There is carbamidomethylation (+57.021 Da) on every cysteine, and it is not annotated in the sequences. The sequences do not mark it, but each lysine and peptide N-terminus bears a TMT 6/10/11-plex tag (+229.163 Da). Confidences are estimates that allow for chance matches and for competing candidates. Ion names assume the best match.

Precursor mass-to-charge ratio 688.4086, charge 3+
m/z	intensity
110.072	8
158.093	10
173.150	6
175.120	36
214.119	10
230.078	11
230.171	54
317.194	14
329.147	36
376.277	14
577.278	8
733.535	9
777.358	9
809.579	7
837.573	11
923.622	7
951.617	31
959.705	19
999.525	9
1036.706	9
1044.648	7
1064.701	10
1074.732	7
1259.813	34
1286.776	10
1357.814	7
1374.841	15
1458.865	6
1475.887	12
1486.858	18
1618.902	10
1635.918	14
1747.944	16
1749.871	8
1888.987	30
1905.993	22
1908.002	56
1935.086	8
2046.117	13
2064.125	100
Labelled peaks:
- imm H, 110.072
- y1-NH3+, 158.093
- y1+, 175.120
- tag ion, 230.171
- a3+, 809.579
- b3+, 837.573
- a4+, 923.622
- b4+, 951.617
- y11+, 999.525
- a5+, 1036.706
- b5+, 1064.701
Rank 1: KLHNILGVETGGPGGR, 90%
Modifications: only the fixed ones | Calculated monoisotopic mass: 2062.2053 Da | Matched intensity: 27% | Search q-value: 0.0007 | Protein match: Dual specificity tyrosine-phosphorylation-regulated kinase 1A (DYRK1A, Q13627) | Organism: Homo sapiens | Order taken from the database: K1-H3, L6-G15

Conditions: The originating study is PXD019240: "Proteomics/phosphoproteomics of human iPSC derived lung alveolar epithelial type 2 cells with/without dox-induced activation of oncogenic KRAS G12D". The sample was sourced from Homo sapiens. Sample details: strain: iPSC line with NKX2-1 GFP and SFTPC tdTomato reporters; material: iPSC-derived alveolar epithelial type 2 cells; genotype: doxycycline-inducible KRAS G12D in AAVS1; extract: whole proteome; tmt mix: doxycycline vs vehicle. The proteins underwent trypsin digestion. Measured on Q Exactive HF-X. Charge deconvolution was applied to those fragments whose charge was readable.